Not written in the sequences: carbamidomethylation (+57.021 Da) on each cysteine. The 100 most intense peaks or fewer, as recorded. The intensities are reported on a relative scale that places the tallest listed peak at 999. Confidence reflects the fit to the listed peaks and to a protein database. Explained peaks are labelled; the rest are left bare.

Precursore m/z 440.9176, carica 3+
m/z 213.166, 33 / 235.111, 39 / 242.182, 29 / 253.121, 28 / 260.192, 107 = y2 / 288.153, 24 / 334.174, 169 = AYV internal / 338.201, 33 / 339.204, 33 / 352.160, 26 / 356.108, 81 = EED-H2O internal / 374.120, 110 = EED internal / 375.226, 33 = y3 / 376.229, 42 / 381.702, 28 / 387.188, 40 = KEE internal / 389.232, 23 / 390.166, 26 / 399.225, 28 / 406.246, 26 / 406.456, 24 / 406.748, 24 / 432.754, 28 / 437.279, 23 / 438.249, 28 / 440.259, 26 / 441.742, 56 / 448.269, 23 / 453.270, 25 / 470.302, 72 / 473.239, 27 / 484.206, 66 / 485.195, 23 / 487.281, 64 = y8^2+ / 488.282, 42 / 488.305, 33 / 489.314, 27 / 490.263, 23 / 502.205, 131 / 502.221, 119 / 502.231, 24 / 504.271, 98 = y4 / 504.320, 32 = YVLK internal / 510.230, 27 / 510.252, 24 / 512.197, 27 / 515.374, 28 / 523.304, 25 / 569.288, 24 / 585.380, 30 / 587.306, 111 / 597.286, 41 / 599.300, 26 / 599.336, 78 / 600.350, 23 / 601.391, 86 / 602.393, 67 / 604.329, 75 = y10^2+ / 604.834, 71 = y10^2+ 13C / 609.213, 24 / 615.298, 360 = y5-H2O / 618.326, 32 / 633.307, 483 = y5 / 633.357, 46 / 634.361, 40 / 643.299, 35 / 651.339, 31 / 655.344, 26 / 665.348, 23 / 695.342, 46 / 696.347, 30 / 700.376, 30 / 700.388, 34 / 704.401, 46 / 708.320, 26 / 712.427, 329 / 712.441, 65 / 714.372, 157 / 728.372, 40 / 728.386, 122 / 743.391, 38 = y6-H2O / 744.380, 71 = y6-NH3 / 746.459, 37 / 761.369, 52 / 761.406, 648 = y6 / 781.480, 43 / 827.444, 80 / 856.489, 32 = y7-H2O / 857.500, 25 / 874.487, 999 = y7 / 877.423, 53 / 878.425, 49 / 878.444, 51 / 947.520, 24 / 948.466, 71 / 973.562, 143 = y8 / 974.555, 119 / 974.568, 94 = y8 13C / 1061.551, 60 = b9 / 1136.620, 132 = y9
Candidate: IAYVLKEEDLK
Posterior probability: 99%
PTMs: none; Theoretical neutral mass: 1319.7337 Da; Error: -2.0 ppm; Intensity explained: 52%; Backbone bonds with an ion: 9 of 10; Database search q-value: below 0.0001; Observed mass: 1319.731 Da

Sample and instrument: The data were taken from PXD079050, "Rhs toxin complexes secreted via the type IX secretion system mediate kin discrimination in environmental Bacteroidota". The origin of the sample is Chryseobacterium nematophagum. Sample conditions: material: culture supernatant (secreted proteins); time: overnight culture; extract: TCA precipitation. The proteins had been digested by trypsin. The mass spectrometer was timsTOF HT.